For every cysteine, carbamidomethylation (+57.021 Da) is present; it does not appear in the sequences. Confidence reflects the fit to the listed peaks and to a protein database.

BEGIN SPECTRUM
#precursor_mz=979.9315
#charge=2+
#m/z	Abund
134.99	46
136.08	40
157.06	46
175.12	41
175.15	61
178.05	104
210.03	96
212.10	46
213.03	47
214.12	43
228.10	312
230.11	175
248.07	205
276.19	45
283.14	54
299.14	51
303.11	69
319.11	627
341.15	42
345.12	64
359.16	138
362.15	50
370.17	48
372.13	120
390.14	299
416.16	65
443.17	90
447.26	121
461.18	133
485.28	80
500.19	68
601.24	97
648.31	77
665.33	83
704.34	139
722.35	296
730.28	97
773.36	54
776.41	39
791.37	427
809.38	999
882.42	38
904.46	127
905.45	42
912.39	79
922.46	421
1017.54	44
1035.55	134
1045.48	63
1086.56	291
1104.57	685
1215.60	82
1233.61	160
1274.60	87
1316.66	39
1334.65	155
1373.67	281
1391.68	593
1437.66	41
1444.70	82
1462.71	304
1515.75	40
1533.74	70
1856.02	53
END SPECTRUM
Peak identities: 230.11 is b2+ | 359.16 is b3+ | 1274.60 is y10+ | 1045.48 is y8+ | 212.10 is b2-H2O+ | 341.15 is b3-H2O+ | 1437.66 is y11+ | 136.08 is imm Y | 882.42 is y7+
First choice: TQEYYTQYTNDYLEK
Confidence: 90%
Monoisotopic mass: 1957.8582 Da; Precursor error: -5.0 ppm; Cleavages seen: 6 of 14; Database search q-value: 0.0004; From protein: Cell division control protein 53 (CDC53, Q12018); Protein positions: 232-246; Precursor neutral mass: 1957.848 Da; Order not shown by the fragments: T1-Q2, T6-Q7, T9-K15

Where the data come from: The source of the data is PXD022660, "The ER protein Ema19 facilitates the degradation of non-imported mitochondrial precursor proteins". The study's record names Chlamydomonas reinhardtii and Saccharomyces cerevisiae. Recorded for this sample: material: cell lysate; medium: full medium with 2% glucose; extract: GFP-Trap co-immunoprecipitation, on-bead tryptic digest. Digestion enzyme: trypsin. The instrument was Q Exactive HF. The software merged each recognised isotope cluster into one peak at charge 1.